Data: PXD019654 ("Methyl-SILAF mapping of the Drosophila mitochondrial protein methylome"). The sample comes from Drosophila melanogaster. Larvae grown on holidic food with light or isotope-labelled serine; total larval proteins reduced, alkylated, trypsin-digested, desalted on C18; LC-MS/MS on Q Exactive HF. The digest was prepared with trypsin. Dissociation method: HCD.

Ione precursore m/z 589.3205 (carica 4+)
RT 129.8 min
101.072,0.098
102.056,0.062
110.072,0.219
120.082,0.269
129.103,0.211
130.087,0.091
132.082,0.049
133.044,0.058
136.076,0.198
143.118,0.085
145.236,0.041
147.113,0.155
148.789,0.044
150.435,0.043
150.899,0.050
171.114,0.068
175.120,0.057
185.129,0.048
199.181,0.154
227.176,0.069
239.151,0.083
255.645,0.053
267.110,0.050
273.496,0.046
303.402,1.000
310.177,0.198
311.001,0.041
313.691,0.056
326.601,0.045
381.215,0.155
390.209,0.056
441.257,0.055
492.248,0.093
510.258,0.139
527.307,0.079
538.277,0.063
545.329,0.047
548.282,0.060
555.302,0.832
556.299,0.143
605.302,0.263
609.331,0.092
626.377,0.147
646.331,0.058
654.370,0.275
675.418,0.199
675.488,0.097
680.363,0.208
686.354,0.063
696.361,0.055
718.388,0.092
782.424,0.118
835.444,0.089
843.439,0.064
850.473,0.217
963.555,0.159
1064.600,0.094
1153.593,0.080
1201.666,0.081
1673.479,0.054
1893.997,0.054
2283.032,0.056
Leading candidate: VRQGNVQELEHTIGLAVEAYK
Reliability: confident
PTMs: none
Calculated mass: 2353.2390 Da
Mass error: +5.9 ppm
Intensity explained: 57%
From protein: aldehyde dehydrogenase (NAD(+)) (Aldh7A1, Q8SXQ1)
Protein positions: 78-98
Assigned peaks: 101.072: immonium Q; 102.056: immonium E; 110.072: immonium H; 129.103: y1-H2O; 130.087: y1-NH3; 136.076: immonium Y; 143.118: internal IG-CO; 147.113: y1; 171.114: internal IG; 185.129: internal LA; 239.151: b2-NH3; 267.110: internal EH; 310.177: y2; 381.215: y3; 441.257: b4; 492.248: y4-H2O; 510.258: y4; 527.307: a5; 538.277: b5-NH3; 555.302: b5; 609.331: y5; 626.377: a6; 654.370: b6; 680.363: y6; 696.361: b12^2; 782.424: b7; 850.473: y8; 963.555: y9; 1064.600: y10; 1153.593: b10; 1201.666: y11
Likely co-fragmented peptide: MALDAALFGC(+57.02)IGTSGQR/3 at m/z 589.96, with 175.120: y1; 548.282: y5; 605.302: y6; 686.354: b7; 718.388: y7